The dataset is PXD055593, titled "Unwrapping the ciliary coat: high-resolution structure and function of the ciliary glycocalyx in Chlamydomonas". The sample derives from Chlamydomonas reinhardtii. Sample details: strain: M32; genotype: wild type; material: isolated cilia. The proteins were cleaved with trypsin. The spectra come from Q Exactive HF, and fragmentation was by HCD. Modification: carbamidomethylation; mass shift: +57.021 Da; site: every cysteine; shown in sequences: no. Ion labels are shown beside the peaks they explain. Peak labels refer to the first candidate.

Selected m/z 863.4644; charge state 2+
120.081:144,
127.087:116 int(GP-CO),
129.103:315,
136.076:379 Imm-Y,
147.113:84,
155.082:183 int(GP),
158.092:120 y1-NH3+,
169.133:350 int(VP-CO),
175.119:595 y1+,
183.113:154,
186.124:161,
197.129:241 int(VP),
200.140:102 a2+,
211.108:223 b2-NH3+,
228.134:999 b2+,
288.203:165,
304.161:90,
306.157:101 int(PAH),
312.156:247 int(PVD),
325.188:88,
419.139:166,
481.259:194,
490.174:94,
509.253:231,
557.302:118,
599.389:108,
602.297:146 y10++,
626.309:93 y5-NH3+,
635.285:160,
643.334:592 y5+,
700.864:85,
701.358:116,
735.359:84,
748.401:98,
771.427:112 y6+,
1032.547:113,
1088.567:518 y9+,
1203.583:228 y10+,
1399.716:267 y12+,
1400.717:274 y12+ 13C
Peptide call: INVPVDGPYKPAHYR
Confidence: confident, 99%
Other candidates: none
Modified residues: none
Precursor error: +8.3 ppm
Share of listed intensity explained: 68%
Cleavages seen: 7 of 14
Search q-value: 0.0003
From protein: Adenosylhomocysteinase (CHLRE_03g204250v5, A8IXE0)
Cleavage: one end was not made by the enzyme